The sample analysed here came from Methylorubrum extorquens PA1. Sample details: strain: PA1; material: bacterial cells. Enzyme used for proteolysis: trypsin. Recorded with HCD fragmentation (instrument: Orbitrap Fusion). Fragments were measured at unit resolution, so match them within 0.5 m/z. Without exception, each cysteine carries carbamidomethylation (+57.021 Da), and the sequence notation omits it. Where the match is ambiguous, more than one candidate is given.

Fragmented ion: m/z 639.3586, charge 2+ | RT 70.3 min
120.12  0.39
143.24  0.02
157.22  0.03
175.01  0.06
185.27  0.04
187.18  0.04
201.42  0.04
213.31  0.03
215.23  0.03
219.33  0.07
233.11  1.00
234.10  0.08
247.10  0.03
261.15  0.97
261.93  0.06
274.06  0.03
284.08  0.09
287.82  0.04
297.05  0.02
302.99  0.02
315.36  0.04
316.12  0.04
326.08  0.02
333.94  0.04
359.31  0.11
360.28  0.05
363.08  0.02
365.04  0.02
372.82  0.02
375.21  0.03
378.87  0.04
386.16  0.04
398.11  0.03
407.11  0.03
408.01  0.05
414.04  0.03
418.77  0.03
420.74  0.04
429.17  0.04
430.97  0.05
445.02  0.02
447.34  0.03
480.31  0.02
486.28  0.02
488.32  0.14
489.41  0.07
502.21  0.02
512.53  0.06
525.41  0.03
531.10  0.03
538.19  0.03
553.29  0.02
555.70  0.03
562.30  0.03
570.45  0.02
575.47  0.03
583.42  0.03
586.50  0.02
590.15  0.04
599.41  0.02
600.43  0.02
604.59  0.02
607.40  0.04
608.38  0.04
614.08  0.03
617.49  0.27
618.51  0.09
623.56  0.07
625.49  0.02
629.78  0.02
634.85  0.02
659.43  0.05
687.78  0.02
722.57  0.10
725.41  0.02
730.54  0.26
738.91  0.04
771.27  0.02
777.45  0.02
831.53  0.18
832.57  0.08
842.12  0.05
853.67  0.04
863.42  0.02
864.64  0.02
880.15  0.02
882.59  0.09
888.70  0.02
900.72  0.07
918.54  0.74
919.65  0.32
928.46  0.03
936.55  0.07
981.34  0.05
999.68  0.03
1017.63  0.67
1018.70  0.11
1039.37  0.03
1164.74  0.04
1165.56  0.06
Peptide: IFVSTIEEAIR
Conf.: 99%
Chemical formula: C58H96N14O18
Monoisotopic mass: 1276.7027 Da
Explained intensity: 65%
Bonds covered: 8 of 10
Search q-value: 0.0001
Protein match: Nitrogen regulatory protein P-II (Mchl_2651, B7KNQ2)
Residues: 91-101
Residues whose order the peaks leave open: A9-R11
Fragment assignments: y3 at 359.31; y4 at 488.32; y5 at 617.49; y6 at 730.54; y7 at 831.53; y8 at 918.54; y9 at 1017.63; y10 at 1164.74; b2 at 261.15; b4 at 447.34; y1-H2O at 157.22; y5-H2O at 599.41; y9-H2O at 999.68; a2 at 233.11; imm(F) at 120.12; y5 iso1 at 618.51; y7 iso1 at 832.57; y8 iso1 at 919.65; y9 iso1 at 1018.70